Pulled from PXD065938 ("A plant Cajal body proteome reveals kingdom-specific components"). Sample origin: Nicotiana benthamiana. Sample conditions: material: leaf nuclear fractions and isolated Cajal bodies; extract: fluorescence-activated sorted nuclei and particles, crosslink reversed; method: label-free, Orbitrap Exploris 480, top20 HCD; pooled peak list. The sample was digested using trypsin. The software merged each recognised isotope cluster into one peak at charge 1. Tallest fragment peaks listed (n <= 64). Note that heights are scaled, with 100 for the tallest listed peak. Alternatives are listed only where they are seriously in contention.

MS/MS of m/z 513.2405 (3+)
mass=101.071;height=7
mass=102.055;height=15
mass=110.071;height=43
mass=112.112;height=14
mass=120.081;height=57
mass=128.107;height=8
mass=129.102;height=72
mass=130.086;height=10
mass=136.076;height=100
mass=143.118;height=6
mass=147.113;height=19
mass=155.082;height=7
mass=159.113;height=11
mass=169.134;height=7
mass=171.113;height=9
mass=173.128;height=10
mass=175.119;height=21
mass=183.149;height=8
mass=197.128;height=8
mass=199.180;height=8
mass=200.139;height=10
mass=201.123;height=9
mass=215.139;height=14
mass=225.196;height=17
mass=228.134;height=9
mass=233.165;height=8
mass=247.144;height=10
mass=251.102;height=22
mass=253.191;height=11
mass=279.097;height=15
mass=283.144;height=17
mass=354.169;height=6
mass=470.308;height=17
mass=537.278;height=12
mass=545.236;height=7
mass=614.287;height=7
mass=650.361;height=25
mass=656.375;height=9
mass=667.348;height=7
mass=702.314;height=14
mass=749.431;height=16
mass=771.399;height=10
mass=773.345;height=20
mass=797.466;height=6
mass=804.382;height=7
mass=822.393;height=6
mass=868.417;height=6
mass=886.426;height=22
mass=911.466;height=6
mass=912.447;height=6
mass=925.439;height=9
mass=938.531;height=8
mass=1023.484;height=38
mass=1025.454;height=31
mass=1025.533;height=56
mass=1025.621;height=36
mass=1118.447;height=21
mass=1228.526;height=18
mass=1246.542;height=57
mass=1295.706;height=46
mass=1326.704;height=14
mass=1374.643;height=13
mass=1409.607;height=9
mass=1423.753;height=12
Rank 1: YFGFHDDGEPVVR
How sure: secure, 99%
Mods: none; Molecular formula: C71H96N18O21; Error: -0.0 ppm; Share of listed intensity explained: 32%; Order not fixed by the main ion series: G3-F4, G8-E9, P10-V12
Peaks accounted for: 102.055 -> imm. E, 110.071 -> imm. H, 120.081 -> imm. F, 136.076 -> imm. Y, 175.119 -> y1, 283.144 -> a2, 470.308 -> y4, 614.287 -> y11^2, 656.375 -> y6, 771.399 -> y7, 868.417 -> y8-H2O, 886.426 -> y8, 1023.484 -> y9, 1374.643 -> y12